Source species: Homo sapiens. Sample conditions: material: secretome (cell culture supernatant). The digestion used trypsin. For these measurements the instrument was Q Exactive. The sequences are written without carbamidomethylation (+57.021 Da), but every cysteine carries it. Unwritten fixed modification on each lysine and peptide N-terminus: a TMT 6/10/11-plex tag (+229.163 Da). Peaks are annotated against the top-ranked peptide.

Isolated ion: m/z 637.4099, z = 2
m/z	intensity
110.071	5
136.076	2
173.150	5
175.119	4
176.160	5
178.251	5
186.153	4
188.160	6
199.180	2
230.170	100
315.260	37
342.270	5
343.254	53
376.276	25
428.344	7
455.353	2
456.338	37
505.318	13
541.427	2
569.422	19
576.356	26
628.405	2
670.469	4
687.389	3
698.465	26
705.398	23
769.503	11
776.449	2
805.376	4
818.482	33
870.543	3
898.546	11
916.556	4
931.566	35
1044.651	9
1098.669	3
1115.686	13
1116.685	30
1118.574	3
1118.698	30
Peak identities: y(1) +K at 376.276, y(2) +E at 505.318, y(3) +A at 576.356, y(4) +E at 705.398, y(5) +L at 818.482, y(6) +L at 931.566, b(1) +L at 343.254, b(2) +L at 456.338, b(3) +L at 569.422, b(4) +E at 698.465, b(5) +A at 769.503, b(6) +E at 898.546, y(4)-H2O at 687.389, a(1) at 315.260, a(2) at 428.344, a(3) at 541.427, a(4) at 670.469, p-H2O^2 at 628.405, whole tag at 230.170
Top candidate: LLLEAEK
Probability correct: 70%
Other candidates: IILEAEK, 25%
Observed mass: 1272.805 Da